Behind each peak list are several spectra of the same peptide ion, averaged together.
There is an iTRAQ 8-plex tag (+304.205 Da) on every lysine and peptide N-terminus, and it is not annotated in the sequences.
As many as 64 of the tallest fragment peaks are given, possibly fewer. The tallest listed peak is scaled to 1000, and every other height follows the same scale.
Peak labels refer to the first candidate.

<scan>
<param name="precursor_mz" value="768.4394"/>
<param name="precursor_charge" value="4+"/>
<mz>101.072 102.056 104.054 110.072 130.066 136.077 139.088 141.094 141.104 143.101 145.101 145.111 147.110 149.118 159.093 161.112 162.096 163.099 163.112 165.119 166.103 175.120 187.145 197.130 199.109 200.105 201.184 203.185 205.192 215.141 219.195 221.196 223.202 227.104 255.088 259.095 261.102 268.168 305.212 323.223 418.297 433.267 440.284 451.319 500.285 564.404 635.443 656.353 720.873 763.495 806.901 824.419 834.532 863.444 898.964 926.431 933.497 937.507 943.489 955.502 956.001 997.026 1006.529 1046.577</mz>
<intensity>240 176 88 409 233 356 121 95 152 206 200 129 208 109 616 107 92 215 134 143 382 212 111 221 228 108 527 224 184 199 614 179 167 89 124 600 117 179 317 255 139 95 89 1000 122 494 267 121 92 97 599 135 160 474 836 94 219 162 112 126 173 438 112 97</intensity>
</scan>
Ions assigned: imm(Q) 101.072; imm(E) 102.056; imm(H) 110.072; intact tag 305.212; b1 433.267; y1 451.319; y2 564.404; y3 635.443; b9^2+ 656.353; b10^2+ 720.873; y4 763.495; b12^2+ 806.901; y5 834.532; b13^2+ 863.444; b14^2+ 898.964; b15^2+ 955.502; b15^2+ M+1 956.001; b16-H2O^2+ 997.026; b7 1046.577
Sequence: QINDTLGHQEGDLAITLLAQAIK (prob. 99%)
Share of listed intensity explained: 41%
Protein's organism: Escherichia coli
Order not fixed by the main ion series: I2-G7, H8-Q9, G11-D12, T16-L18

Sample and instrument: The sample comes from Escherichia coli. The method of fragmentation was HCD.